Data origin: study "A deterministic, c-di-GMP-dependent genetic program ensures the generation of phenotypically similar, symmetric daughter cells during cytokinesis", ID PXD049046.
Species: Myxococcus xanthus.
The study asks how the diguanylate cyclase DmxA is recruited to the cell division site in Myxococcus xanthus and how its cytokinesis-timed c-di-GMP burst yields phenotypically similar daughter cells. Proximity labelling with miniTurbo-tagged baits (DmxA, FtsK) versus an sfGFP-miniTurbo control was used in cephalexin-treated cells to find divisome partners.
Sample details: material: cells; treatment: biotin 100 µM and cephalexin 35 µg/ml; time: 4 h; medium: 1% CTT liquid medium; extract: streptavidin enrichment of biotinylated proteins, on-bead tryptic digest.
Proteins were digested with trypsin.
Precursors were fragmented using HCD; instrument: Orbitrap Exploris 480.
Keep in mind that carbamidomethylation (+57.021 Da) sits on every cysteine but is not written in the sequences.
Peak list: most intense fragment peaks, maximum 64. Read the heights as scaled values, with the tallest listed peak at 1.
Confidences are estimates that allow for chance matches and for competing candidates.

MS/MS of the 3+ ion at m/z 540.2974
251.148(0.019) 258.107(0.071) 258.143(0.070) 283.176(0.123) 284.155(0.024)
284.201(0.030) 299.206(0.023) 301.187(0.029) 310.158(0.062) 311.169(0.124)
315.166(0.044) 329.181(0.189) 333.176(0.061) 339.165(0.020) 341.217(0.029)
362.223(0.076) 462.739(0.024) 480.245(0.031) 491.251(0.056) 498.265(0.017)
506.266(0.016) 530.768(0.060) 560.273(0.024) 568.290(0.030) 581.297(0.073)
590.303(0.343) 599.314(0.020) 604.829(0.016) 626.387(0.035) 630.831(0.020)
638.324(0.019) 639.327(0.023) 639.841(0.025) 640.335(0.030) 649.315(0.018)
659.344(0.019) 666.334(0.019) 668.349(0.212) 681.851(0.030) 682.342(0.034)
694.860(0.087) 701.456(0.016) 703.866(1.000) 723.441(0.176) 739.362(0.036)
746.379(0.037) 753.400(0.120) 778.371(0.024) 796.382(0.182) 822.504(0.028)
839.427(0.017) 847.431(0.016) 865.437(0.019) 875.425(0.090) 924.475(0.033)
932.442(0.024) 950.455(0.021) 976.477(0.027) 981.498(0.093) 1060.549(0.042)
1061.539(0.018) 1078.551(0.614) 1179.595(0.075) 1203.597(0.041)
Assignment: LVAGVTPGKGGTTFEGK 0.99
Peak assignments:
m/z 258.143: int(GVT)
m/z 283.176: int(PGK)
m/z 284.201: b3
m/z 315.166: y3-H2O
m/z 329.181: int(AGVT)
m/z 333.176: y3
m/z 341.217: b4
m/z 462.739: y9 2+
m/z 480.245: y4
m/z 491.251: y10 2+
m/z 498.265: int(PGKGGT)
m/z 530.768: y11-H2O 2+
m/z 581.297: y5
m/z 590.303: y12 2+
m/z 630.831: y13-H2O 2+
m/z 639.841: y13 2+
m/z 659.344: y14-H2O 2+
m/z 668.349: y14 2+
m/z 682.342: y6
m/z 694.860: y15-H2O 2+
m/z 703.866: y15 2+
m/z 739.362: y7
m/z 753.400: y16 2+
m/z 778.371: y8-H2O
m/z 796.382: y8
m/z 924.475: y9
m/z 981.498: y10
m/z 1060.549: y11-H2O
m/z 1078.551: y11
m/z 1179.595: y12